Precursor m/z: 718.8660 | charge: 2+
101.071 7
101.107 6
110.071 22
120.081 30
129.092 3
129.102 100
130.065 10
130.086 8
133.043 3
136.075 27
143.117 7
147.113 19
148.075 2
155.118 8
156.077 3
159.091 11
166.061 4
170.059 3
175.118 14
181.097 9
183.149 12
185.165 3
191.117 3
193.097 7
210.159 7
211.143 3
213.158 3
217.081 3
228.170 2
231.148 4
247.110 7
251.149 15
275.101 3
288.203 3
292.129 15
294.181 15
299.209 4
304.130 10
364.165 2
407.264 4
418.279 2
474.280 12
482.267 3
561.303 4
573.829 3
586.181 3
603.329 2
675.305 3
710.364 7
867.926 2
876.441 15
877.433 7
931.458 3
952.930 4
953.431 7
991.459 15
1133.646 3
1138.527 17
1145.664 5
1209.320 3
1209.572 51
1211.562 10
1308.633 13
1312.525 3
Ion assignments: 101.107 [a1]; 120.081 [imm F]; 133.043 [imm C(cam)]; 159.091 [imm W]; 175.118 [y1]; 210.159 [b2-H2O]; 211.143 [b2-NH3]; 228.170 [b2]; 288.203 [y2]; 299.209 [b3]; 474.280 [y3]; 561.303 [b5]; 603.329 [y4]; 710.364 [parent-NH3 2+]; 876.441 [y6]; 991.459 [y7]; 1138.527 [y8]; 1209.572 [y9]; 1308.633 [y10]
Likeliest peptide: KVAFDC[Carbamidomethyl]LEWIR (very likely)
Mods: carbamidomethylation on C6
Formula: C66H101N17O17S
Explained intensity: 36%
From protein: RecQ-like DNA helicase BLM (BLM, P54132)
Species: Homo sapiens
Measured neutral mass: 1435.717 Da
Residues whose order the peaks leave open: C6-L7

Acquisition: The sample was sourced from Homo sapiens. Recorded for this sample: strain: K562; treatment: none (nuclear proteome); extract: nuclear extract, FASP digest; method: label-free, SAX fractionation; fraction: SAX pH 5. The peptides come from proteins digested with trypsin. Fragment ions were generated by HCD.